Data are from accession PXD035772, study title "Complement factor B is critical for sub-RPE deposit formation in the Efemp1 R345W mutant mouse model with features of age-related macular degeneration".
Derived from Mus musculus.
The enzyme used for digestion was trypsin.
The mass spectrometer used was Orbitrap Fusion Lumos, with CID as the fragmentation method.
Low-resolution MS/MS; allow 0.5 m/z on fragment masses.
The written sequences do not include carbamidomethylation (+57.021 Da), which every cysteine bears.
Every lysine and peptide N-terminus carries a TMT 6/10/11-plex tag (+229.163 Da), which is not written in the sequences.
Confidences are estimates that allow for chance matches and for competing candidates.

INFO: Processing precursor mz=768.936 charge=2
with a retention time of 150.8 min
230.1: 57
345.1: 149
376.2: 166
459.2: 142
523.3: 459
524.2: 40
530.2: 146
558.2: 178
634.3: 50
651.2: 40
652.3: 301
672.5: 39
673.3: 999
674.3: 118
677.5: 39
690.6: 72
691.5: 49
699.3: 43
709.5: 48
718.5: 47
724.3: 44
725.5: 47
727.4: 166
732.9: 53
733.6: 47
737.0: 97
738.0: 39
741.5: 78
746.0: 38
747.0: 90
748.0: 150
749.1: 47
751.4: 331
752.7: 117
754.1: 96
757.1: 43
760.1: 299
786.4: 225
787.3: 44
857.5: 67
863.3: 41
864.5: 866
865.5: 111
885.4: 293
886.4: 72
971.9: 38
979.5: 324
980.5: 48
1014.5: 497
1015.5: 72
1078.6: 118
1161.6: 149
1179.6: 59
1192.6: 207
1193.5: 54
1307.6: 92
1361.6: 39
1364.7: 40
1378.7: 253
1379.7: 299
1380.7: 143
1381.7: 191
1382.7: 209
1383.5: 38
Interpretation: DNVDLVEFK
Confidence: 0.99
Formula: C64[13C]8H115N13[15N]2O21; Calculated mass: 1535.8601 Da; Cleavages seen: 8 of 8; Source protein: Arylamine N-acetyltransferase 2 (Nat2, P50295); Location: 248-256; Taxon: Mus musculus; Neutral mass: 1535.857 Da; Order not shown by the fragments: none
What each peak is:
345.1: b1
376.2: y1
459.2: b2
523.3: y2
524.2: y2 isotope
530.2: a3
558.2: b3
634.3: y3-H2O
652.3: y3
673.3: b4
674.3: b4 isotope
751.4: y4
760.1: precursor-H2O++
786.4: b5
787.3: b5 isotope
857.5: a6
864.5: y5
865.5: y5 isotope
885.4: b6
886.4: b6 isotope
979.5: y6
980.5: y6 isotope
1014.5: b7
1015.5: b7 isotope
1078.6: y7
1161.6: b8
1192.6: y8
1193.5: y8 isotope